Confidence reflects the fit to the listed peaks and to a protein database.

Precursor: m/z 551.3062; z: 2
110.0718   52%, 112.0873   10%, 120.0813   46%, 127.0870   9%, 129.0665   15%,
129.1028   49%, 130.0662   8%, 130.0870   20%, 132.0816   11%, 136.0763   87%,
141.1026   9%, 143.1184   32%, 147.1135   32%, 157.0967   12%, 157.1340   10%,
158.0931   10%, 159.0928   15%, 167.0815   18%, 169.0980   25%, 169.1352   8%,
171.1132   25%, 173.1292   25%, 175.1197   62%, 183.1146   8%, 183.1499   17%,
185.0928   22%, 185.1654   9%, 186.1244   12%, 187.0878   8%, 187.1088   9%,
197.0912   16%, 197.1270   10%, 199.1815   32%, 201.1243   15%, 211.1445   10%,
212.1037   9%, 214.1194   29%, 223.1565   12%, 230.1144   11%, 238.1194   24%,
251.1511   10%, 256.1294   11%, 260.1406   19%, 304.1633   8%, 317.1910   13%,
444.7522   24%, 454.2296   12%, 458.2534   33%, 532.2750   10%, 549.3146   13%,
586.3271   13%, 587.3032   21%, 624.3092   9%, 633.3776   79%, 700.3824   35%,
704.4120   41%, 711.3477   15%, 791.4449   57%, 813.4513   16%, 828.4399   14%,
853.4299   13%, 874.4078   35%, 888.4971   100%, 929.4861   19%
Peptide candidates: {"VNPSAPTIFR": "99%"}
Mods: none
Formula: C50H80N14O14
Monoisotopic mass: 1100.5978 Da
Precursor error: +0.0 ppm
Backbone bonds with an ion: 5 of 9
Precursor neutral mass: 1100.598 Da
Residues the ladder does not order: V1-N2, P6-F9
Fragment annotation:
112.09 immonium R-NH3
120.08 immonium F
158.09 y1-NH3
175.12 y1
186.12 a2
197.09 b2-NH3
214.12 b2
238.12 internal PSA-H2O
256.13 internal PSA
317.19 y5 2+
444.75 y8 2+
454.23 internal PSAPT
633.38 y5
704.41 y6
791.44 y7
888.50 y8

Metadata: For digestion, trypsin was used. Fragmentation method: HCD.